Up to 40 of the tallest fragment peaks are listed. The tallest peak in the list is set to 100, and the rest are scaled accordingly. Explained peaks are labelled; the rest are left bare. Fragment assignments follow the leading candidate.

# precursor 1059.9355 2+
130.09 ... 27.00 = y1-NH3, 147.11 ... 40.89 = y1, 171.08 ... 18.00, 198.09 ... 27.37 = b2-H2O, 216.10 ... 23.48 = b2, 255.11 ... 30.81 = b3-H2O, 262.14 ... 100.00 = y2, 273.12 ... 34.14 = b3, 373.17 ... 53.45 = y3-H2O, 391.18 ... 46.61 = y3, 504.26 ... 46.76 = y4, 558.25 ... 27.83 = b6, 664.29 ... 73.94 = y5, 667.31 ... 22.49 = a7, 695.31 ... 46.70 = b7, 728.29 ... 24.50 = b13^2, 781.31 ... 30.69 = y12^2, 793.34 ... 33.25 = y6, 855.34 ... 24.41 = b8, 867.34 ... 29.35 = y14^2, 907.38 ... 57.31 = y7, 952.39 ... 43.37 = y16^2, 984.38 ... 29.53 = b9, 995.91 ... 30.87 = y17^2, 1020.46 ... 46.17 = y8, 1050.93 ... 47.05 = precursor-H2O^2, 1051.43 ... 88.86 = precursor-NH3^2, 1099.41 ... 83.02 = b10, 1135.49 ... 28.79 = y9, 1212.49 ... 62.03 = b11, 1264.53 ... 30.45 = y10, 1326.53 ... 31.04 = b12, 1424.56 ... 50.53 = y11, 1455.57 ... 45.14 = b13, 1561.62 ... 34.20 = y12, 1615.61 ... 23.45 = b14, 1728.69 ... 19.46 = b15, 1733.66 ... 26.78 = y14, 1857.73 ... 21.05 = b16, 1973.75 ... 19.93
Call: (+57.02)-ASGLGDHC(+57.02)EDINEC(+57.02)LEDK (55%)

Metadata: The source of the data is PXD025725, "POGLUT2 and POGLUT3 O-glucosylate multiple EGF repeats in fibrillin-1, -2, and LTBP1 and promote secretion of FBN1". The sample was prepared from Homo sapiens. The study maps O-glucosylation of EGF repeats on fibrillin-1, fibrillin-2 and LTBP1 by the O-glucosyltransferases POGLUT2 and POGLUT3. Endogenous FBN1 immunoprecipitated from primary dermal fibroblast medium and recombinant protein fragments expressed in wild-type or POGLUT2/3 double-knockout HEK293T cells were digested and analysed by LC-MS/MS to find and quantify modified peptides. Recorded for this sample: strain: HEK293T; material: recombinant protein purified from conditioned medium; genotype: wild type; protein: LTBP1. Proteins were subjected to digestion with trypsin. The fragmentation method was HCD, and the measurements were made on Q Exactive.